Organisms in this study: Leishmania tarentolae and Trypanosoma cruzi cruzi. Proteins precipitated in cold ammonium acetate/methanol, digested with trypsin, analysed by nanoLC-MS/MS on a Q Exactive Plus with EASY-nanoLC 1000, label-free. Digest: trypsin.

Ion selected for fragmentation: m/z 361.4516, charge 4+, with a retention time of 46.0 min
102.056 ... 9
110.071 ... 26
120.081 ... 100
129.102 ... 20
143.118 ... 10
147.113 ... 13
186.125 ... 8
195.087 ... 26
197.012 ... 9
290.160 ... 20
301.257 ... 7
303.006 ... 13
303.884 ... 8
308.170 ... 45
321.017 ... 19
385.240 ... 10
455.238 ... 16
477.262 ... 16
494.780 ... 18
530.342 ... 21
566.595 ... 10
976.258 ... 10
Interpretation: HGIFSNEKNIRK
Est. probability: 90%
Competing matches: none close
Chemical formula: C63H103N21O18; Monoisotopic mass: 1441.7790 Da; Error: -1.2 ppm; Explained intensity: 75%; Bonds covered: 5 of 11; Precursor neutral mass: 1441.777 Da
Peak annotations:
ion	m/z
imm E	102.056
imm H	110.071
imm F	120.081
y1-H2O	129.102
y1	147.113
b2	195.087
b3-H2O	290.160
b3	308.170
y6-H2O++	385.240
b4	455.238
y8++	494.780
y4	530.342